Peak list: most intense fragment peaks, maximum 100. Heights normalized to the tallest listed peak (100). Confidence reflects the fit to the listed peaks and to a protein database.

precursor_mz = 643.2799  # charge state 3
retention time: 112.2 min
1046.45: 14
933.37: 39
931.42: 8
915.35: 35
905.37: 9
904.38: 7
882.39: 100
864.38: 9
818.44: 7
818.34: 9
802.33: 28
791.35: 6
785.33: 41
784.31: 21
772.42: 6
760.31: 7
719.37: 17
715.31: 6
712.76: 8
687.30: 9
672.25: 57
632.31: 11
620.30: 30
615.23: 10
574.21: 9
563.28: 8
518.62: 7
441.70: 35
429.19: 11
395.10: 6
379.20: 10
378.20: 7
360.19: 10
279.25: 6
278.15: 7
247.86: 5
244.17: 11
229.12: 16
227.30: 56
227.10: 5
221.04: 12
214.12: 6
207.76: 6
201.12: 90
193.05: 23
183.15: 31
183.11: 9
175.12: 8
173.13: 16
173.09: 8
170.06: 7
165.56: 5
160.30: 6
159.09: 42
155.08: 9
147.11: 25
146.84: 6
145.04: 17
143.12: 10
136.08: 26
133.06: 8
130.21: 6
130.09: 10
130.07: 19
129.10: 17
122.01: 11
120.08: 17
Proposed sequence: DLSLC[Methylthio]HSMIPLGSC[Methylthio]TMK, probability 99%
PTMs: methylthio (MMTS) blocking on C5 and methylthio (MMTS) blocking on C14 | Chemical formula: C78H134N20O24S6 | Monoisotopic mass: 1926.8204 Da | Error: -1.3 ppm | Explained intensity: 50% | Backbone bonds with an ion: 10 of 16 | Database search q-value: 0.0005
Ions assigned:
147.11: y1
278.15: y2
379.20: y3
615.23: y5
672.25: y6
785.33: y7
882.39: y8
441.70: y8^2
229.12: b2
802.33: b7
933.37: b8
1046.45: b9
129.10: y1-H2O
130.09: y1-NH3
864.38: y8-H2O
784.31: b7-H2O
915.35: b8-H2O
201.12: a2
905.37: a8
395.10: internal GSC[Methylthio]T

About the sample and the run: Species sampled: Arabidopsis thaliana. Sample details: strain: Col-0; material: seedlings, 7-day-old; extract: streptavidin pull-down of biotinylated proteins, on-bead trypsin digest. Digestion of the proteins employed trypsin. Instrument: Orbitrap Exploris 480; fragmentation: HCD.